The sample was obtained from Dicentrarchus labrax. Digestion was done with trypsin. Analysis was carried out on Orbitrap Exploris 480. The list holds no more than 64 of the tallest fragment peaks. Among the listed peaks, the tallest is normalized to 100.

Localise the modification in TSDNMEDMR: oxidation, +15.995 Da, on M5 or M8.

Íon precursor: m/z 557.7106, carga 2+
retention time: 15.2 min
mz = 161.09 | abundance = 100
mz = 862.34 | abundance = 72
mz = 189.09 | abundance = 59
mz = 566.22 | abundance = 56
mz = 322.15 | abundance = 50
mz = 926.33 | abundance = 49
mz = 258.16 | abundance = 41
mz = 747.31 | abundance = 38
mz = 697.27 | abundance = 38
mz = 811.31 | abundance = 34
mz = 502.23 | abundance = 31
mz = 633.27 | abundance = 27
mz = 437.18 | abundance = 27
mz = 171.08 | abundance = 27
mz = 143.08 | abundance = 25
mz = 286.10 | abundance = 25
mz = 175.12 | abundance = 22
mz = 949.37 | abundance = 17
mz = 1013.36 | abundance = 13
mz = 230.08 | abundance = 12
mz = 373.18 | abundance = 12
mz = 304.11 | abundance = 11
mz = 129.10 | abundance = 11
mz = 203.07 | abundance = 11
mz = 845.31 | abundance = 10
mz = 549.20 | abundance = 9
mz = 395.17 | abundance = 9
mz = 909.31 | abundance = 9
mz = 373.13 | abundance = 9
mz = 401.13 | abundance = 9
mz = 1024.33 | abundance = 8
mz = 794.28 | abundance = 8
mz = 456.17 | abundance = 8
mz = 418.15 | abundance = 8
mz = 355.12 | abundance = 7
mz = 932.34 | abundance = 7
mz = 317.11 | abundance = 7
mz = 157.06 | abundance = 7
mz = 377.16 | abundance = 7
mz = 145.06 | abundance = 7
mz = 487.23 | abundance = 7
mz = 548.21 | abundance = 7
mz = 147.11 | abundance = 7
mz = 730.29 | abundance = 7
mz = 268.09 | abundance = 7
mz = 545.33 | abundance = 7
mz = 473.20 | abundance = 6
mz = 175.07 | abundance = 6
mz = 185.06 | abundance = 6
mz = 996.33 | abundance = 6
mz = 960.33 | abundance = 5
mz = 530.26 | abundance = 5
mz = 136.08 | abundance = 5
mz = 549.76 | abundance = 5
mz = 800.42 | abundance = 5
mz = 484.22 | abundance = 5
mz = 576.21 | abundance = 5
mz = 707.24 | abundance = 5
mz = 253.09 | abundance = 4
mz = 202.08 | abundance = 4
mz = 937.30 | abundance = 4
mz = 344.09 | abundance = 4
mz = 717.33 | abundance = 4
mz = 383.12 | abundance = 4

A modification at M8 accounts for y2 at 322.15, y3 at 437.18 and y4 at 566.22, whereas one at M5 does not. Position of the modification: M8. Written out: TSDNMEDM(ox)R.

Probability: 99%
Peak annotations:
| m/z | ion |
|---|---|
| 161.09 | a2 |
| 171.08 | b2-H2O |
| 175.07 | int. SD-CO |
| 175.12 | y1 |
| 185.06 | int. SD-H2O |
| 189.09 | b2 |
| 202.08 | int. DN-CO |
| 203.07 | int. SD |
| 230.08 | int. DN |
| 258.16 | y2-CH4SO |
| 286.10 | b3-H2O |
| 304.11 | b3 |
| 317.11 | int. SDN |
| 322.15 | y2 |
| 373.18 | y3-CH4SO |
| 401.13 | b4-NH3 |
| 418.15 | b4 |
| 437.18 | y3 |
| 502.23 | y4-CH4SO |
| 549.20 | b5 |
| 566.22 | y4 |
| 633.27 | y5-CH4SO |
| 697.27 | y5 |
| 747.31 | y6-CH4SO |
| 794.28 | y6-NH3 |
| 811.31 | y6 |
| 862.34 | y7-CH4SO |
| 909.31 | y7-NH3 |
| 926.33 | y7 |
| 949.37 | y8-CH4SO |
| 996.33 | y8-NH3 |
| 1013.36 | y8 |